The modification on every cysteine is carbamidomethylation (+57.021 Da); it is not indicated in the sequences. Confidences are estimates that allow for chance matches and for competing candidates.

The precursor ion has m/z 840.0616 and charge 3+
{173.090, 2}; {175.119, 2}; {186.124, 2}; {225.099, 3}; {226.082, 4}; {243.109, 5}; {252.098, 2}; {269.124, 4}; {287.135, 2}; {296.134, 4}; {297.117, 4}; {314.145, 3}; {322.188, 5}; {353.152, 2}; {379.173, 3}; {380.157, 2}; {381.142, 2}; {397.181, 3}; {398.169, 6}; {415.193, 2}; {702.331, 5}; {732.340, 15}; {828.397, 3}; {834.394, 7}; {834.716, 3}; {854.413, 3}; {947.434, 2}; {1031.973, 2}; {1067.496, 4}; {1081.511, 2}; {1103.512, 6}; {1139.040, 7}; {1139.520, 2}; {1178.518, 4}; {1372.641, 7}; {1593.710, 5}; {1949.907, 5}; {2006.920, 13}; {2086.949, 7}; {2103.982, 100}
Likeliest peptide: QNATPGGWICVRPSFDGSHEFR (confidence 90%)
Chemical formula: C110H160N34O33S
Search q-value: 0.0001
Source protein: DUF7909 domain-containing protein (SMACR_04685, A0A8S8ZVD0)
Position in protein: 140-161
Taxon: Sordaria macrospora
Precursor neutral mass: 2517.163 Da
Stretches of unproven order: Q1-N2, G7-I9, C10-R12, P13-D16, G17-E20
What each peak is: 173.090 = internal AT, 175.119 = y1, 225.099 = b2-H2O, 226.082 = b2-NH3, 243.109 = b2, 269.124 = internal NAT-H2O, 287.135 = internal NAT, 296.134 = b3-H2O, 297.117 = b3-NH3, 314.145 = b3, 322.188 = y2, 397.181 = b4-H2O, 398.169 = b4-NH3, 415.193 = b4, 732.340 = y6, 1178.518 = y10, 1593.710 = y13, 1949.907 = y16, 2006.920 = y17, 2086.949 = y18-NH3, 2103.982 = y18

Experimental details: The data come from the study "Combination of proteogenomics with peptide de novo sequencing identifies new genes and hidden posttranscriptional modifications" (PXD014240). Source organism: Sordaria macrospora. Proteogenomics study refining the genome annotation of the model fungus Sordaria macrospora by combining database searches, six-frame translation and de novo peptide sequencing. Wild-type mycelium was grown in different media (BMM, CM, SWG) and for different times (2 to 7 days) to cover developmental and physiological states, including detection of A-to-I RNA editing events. The protease used was trypsin.